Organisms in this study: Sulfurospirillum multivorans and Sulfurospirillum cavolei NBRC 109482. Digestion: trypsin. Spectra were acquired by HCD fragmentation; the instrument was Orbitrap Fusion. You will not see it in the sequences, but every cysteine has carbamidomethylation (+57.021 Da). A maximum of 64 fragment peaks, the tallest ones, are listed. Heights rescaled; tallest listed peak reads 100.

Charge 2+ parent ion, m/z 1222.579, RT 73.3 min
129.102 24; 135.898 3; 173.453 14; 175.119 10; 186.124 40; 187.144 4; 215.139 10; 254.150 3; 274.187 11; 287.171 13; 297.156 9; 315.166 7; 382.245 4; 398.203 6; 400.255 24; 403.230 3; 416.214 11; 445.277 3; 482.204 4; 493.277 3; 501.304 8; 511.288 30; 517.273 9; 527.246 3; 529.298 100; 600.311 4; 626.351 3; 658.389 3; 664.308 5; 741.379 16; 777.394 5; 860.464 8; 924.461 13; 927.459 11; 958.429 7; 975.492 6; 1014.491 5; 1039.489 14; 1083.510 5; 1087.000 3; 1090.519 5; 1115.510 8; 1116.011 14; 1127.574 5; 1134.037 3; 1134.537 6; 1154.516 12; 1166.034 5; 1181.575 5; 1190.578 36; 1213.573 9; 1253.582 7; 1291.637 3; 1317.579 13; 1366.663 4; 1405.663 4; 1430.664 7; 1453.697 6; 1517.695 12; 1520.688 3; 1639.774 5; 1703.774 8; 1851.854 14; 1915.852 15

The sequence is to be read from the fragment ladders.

The precursor m/z of 1222.579 at charge 2+ translates to a neutral mass of 2443.143 Da.

y-ion series, C-terminus onward, starting at 19.018 (water plus a proton):
y1 175.119: +156.101 = R
y2 274.187: +99.068 = V
y3 403.230: +129.043 = E
y4 517.273: +114.043 = N
y5 664.308: +147.035 = M(+15.99)
y6 777.394: +113.086 = L/I
y7 924.461: +147.067 = F
y8 1039.489: +115.028 = D
y9 1154.516: +115.027 = D
y10 1317.579: +163.063 = Y
y11 1430.664: +113.085 = L/I
y12 1517.695: +87.031 = S
y13 1703.774: +186.079 = W
y15 1915.852: +212.078 = possibly D + P
The gap from the last y ion to the whole peptide (MH+) is 528.30, which corresponds to a gap (residues unknown)

For the b series, read from the N-terminus and start from a proton (1.007):
b2 215.139: +214.132 = possibly L/I + T
b4 400.255: +185.116 = possibly G + K
b5 529.298: +129.043 = E
b6 626.351: +97.053 = P
b7 741.379: +115.028 = D
b8 927.459: +186.080 = W
b9 1014.491: +87.032 = S
b10 1127.574: +113.083 = L/I
b12 1405.663: +278.089 = possibly D + Y, or F + M, or M + M(+15.99)
b13 1520.688: +115.025 = D

Reading, N- to C-terminus: <214.132><185.116>EPDWSLYDDFLM[Oxidation]NEVR (unresolved stretches are given as masses). Leu and Ile weigh the same, so both are written L.

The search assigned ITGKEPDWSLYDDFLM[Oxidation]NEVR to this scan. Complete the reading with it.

The gap of 214.132 is IT, calculated 214.132.
The gap of 185.116 is GK, calculated 185.116.
Peptide mass: 2443.137 Da (calculated).

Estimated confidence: near certain, 99%
Assigned peaks:
| m/z | ion |
|---|---|
| 175.119 | y1 |
| 186.124 | int(GK) |
| 187.144 | a2 |
| 215.139 | b2 |
| 254.150 | b3-H2O |
| 274.187 | y2 |
| 287.171 | int(TGK) |
| 297.156 | int(GKE-H2O) |
| 315.166 | int(GKE) |
| 382.245 | b4-H2O |
| 400.255 | b4 |
| 403.230 | y3 |
| 416.214 | int(TGKE) |
| 501.304 | a5 |
| 511.288 | b5-H2O |
| 517.273 | y4 |
| 529.298 | b5 |
| 600.311 | y5-CH4SO |
| 626.351 | b6 |
| 664.308 | y5 |
| 741.379 | b7 |
| 777.394 | y6 |
| 860.464 | y7-CH4SO |
| 924.461 | y7 |
| 927.459 | b8 |
| 958.429 | y15^2 |
| 975.492 | y8-CH4SO |
| 1014.491 | b9 |
| 1039.489 | y8 |
| 1083.510 | y18-CH4SO^2 |
| 1087.000 | y17^2 |
| 1090.519 | y9-CH4SO |
| 1115.510 | y18^2 |
| 1116.011 | y18^2 M+1 |
| 1127.574 | b10 |
| 1134.037 | y19-CH4SO^2 |
| 1134.537 | y19-CH4SO^2 M+1 |
| 1154.516 | y9 |
| 1166.034 | y19^2 |
| 1190.578 | p-CH4SO^2 |
| 1213.573 | p-H2O^2 |
| 1253.582 | y10-CH4SO |
| 1317.579 | y10 |
| 1366.663 | y11-CH4SO |
| 1405.663 | b12 |
| 1430.664 | y11 |
| 1453.697 | y12-CH4SO |
| 1517.695 | y12 |
| 1520.688 | b13 |
| 1639.774 | y13-CH4SO |
| 1703.774 | y13 |
| 1851.854 | y15-CH4SO |
| 1915.852 | y15 |